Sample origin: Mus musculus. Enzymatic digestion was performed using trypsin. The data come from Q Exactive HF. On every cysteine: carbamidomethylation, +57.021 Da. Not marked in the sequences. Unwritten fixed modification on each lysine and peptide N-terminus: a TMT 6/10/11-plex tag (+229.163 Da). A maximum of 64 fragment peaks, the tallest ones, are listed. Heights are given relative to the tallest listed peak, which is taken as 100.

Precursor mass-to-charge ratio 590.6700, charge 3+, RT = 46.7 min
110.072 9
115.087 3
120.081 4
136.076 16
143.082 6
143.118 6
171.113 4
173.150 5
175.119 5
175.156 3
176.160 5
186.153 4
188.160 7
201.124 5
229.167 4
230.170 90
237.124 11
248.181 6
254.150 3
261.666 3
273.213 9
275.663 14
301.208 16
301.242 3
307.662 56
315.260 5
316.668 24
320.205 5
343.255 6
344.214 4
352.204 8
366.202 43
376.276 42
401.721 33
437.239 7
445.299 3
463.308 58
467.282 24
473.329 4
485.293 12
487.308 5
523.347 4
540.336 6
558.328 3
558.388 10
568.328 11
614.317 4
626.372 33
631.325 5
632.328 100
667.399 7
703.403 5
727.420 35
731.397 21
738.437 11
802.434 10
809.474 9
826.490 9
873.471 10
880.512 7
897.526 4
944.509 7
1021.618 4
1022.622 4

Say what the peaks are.
mz,ion
115.09,int(AA-CO)
136.08,immonium Y
143.08,int(AA)
143.12,int(VA-CO)
171.11,int(VA)
201.12,int(VT)
230.17,tag ion
273.21,a1
301.21,b1
376.28,y1
445.30,y2-H2O
463.31,y2
467.28,b3-H2O
485.29,b3
568.33,b4-CH4SO
614.32,b4-H2O
626.37,y3
632.33,b4
667.40,b5-CH4SO
703.40,a5
727.42,y4
731.40,b5
738.44,b6-CH4SO
802.43,b6
809.47,b7-CH4SO
826.49,y5
873.47,b7
880.51,b8-CH4SO
897.53,y6
944.51,b8

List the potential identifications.
* APSM(+15.99)VAAAVTYSK [0.99]